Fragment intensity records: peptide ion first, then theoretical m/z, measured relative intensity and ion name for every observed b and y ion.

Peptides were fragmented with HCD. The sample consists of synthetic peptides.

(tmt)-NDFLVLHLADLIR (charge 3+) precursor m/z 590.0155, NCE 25
mz 175.119 abund 150 <y1> / mz 288.203 abund 30 <y2> / mz 401.287 abund 290 <y3> / mz 419.251 abund 849 <y7 2+> / mz 459.240 abund 150 <b2> /
mz 475.793 abund 370 <y8 2+> / mz 516.314 abund 130 <y4> / mz 525.327 abund 110 <y9 2+> / mz 534.806 abund 999 <b7 2+> / mz 581.869 abund 10 <y10 2+> /
mz 587.351 abund 829 <y5> / mz 591.348 abund 569 <b8 2+> / mz 606.308 abund 190 <b3> / mz 626.866 abund 150 <b9 2+> / mz 655.403 abund 140 <y11 2+> /
mz 684.380 abund 430 <b10 2+> / mz 700.435 abund 939 <y6> / mz 719.393 abund 539 <b4> / mz 740.922 abund 160 <b11 2+> / mz 797.464 abund 90 <b12 2+> /
mz 818.461 abund 779 <b5> / mz 837.494 abund 749 <y7> / mz 931.545 abund 829 <b6> / mz 950.578 abund 230 <y8> / mz 1049.647 abund 60 <y9>

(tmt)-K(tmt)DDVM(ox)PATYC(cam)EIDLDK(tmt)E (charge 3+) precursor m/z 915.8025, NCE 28
mz 351.731 abund 333 <b2 2+> / mz 409.245 abund 666 <b3 2+> / mz 458.779 abund 222 <b4 2+> / mz 505.318 abund 721 <y2> / mz 532.297 abund 888 <b5 2+> /
mz 580.823 abund 111 <b6 2+> / mz 616.341 abund 888 <b7 2+> / mz 620.345 abund 444 <y3> / mz 666.865 abund 666 <b8 2+> / mz 702.455 abund 55 <b2> /
mz 733.429 abund 555 <y4> / mz 748.397 abund 278 <b9 2+> / mz 817.482 abund 166 <b3> / mz 828.412 abund 278 <b10 2+> / mz 841.911 abund 500 <y12 2+> /
mz 848.456 abund 999 <y5> / mz 892.934 abund 666 <b11 2+> / mz 949.476 abund 389 <b12 2+> / mz 961.540 abund 555 <y6> / mz 1006.989 abund 333 <b13 2+> /
mz 1063.586 abund 444 <b5> / mz 1090.583 abund 333 <y7> / mz 1121.045 abund 222 <b15 2+> / mz 1250.614 abund 389 <y8> / mz 1413.677 abund 166 <y9> /
mz 1514.725 abund 166 <y10> / mz 1682.814 abund 55 <y12>

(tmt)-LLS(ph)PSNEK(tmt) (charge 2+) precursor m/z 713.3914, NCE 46
mz 343.254 abund 999 <b1> / mz 376.276 abund 370 <y1> / mz 456.338 abund 290 <b2> / mz 505.318 abund 120 <y2> / mz 619.361 abund 100 <y3> /
mz 706.393 abund 70 <y4> / mz 803.446 abund 200 <y5>

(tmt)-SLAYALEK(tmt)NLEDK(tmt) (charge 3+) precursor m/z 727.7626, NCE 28
mz 376.276 abund 999 <y1> / mz 602.869 abund 500 <y6 2+> / mz 724.929 abund 250 <b9 2+> / mz 781.471 abund 250 <b10 2+> / mz 903.506 abund 749 <b12 2+>

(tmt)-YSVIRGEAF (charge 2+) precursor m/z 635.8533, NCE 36
mz 166.086 abund 410 <y1> / mz 237.123 abund 270 <y2> / mz 393.234 abund 280 <b1> / mz 424.763 abund 310 <b5 2+> / mz 453.274 abund 90 <b6 2+> /
mz 480.266 abund 380 <b2> / mz 517.795 abund 629 <b7 2+> / mz 553.314 abund 170 <b8 2+> / mz 579.334 abund 999 <b3> / mz 692.418 abund 729 <b4> /
mz 791.441 abund 170 <y7> / mz 878.473 abund 819 <y8>

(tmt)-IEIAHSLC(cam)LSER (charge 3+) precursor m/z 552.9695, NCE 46
mz 175.119 abund 350 <y1> / mz 304.162 abund 20 <y2> / mz 343.254 abund 250 <b1> / mz 391.194 abund 60 <y3> / mz 397.242 abund 40 <b5 2+> /
mz 440.758 abund 40 <b6 2+> / mz 472.297 abund 999 <b2> / mz 504.278 abund 60 <y4> / mz 585.381 abund 480 <b3> / mz 656.418 abund 440 <b4> /
mz 664.308 abund 130 <y5> / mz 777.392 abund 90 <y6> / mz 864.424 abund 150 <y7> / mz 1001.483 abund 20 <y8>

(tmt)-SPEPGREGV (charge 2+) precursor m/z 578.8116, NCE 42
mz 118.086 abund 80 <y1> / mz 175.108 abund 110 <y2> / mz 304.150 abund 30 <y3> / mz 317.202 abund 649 <b1> / mz 427.240 abund 170 <b6 2+> /
mz 460.251 abund 40 <y4> / mz 491.761 abund 40 <b7 2+> / mz 517.273 abund 30 <y5> / mz 520.272 abund 50 <b8 2+> / mz 543.298 abund 899 <b3> /
mz 614.326 abund 999 <y6> / mz 697.372 abund 120 <b5> / mz 743.368 abund 40 <y7> / mz 840.421 abund 420 <y8>

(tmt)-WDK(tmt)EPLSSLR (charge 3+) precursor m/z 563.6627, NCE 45
mz 175.119 abund 999 <y1> / mz 288.203 abund 120 <y2> / mz 375.235 abund 80 <y3> / mz 416.250 abund 150 <b1> / mz 444.771 abund 240 <b3 2+> /
mz 462.267 abund 150 <y4> / mz 509.292 abund 579 <b4 2+> / mz 531.276 abund 539 <b2> / mz 557.818 abund 150 <b5 2+> / mz 575.351 abund 80 <y5> /
mz 579.856 abund 190 <y8 2+> / mz 614.361 abund 160 <b6 2+> / mz 637.369 abund 100 <y9 2+> / mz 657.877 abund 80 <b7 2+> / mz 672.404 abund 659 <y6> /
mz 701.393 abund 30 <b8 2+> / mz 757.935 abund 70 <b9 2+> / mz 801.446 abund 90 <y7> / mz 1017.577 abund 30 <b4> / mz 1114.630 abund 20 <b5>